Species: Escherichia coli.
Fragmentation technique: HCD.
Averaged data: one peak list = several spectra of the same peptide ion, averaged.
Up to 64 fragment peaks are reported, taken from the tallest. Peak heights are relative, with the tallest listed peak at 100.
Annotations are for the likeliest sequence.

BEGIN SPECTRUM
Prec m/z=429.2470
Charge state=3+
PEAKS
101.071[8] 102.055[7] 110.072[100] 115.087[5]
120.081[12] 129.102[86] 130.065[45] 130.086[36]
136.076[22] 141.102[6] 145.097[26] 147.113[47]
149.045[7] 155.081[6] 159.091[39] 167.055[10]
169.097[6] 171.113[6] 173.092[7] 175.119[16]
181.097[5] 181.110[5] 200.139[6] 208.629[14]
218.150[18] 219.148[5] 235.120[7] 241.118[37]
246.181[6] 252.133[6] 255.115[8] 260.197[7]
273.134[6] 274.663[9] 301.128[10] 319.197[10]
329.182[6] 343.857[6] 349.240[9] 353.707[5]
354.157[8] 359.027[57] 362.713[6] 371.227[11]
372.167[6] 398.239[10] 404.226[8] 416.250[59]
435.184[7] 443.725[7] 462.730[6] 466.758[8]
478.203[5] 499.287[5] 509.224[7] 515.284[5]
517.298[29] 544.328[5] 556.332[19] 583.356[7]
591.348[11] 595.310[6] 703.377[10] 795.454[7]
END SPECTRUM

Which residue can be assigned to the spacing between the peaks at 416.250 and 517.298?
Gap of 101.048 observed, consistent with residue mass 101.048 for threonine (T).

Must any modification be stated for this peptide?
Modifications to report: none.

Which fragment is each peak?
y1 +K (147.11) | y2 +A (218.15) | y3 +T (319.20) | y4 +P (416.25) | y4^2 (208.63) | y5 +T (517.30) | y6 +W (703.38) | b2^2 +KK (129.10) | b6 (583.36) | y1-NH3 (130.09) | y2-H2O (200.14) | y4-H2O (398.24) | y5-H2O (499.29) | imm(W) (159.09)

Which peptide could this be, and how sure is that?
1) KKAGPTWTPTAK (confident, 99%)

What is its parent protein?
Probable L,D-transpeptidase YbiS (ybiS, P0AAX8), residues 145 to 156.